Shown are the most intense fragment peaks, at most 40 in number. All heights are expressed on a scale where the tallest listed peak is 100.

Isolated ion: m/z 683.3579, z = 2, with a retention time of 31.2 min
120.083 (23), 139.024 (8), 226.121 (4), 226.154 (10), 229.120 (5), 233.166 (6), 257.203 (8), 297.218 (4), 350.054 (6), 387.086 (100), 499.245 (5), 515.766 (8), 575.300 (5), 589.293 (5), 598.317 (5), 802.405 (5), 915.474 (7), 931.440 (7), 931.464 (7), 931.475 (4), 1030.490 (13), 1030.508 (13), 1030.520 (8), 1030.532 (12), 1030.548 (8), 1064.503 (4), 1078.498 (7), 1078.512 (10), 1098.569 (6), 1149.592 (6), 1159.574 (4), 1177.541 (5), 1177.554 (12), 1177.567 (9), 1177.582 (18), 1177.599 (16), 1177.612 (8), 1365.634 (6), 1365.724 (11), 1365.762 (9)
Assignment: VPKSGEGFIDFIG
Chance of being right: 90%
Monoisotopic mass: 1364.6976 Da | Explained intensity: 20% | Backbone bonds with an ion: 4 of 12 | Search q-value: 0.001 | Observed mass: 1364.701 Da | Residues the ladder does not order: V1-E6, G7-F8, I9-D10, I12-G13
Annotation:
Imm-F: 120.083
b10²⁺: 515.766
b11²⁺: 589.293
b6: 598.317
b8: 802.405
b10: 1030.520
a11: 1149.592
b11-H2O: 1159.574
b11: 1177.582

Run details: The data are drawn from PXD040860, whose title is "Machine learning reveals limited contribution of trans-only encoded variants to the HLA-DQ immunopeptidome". The sample analysed here came from Homo sapiens. Experimental condition: run type: fraction series; strain: IHW09084; material: HLA-homozygous B lymphoblastoid cells; medium: RPMI with 15% fetal bovine serum and sodium pyruvate; extract: HLA-DQ-bound peptides (SPVL3 antibody affinity eluate); fraction: RP-HPLC fraction 24. The analysis was done without digesting the sample with a protease. The mass spectrometer was TripleTOF 5600.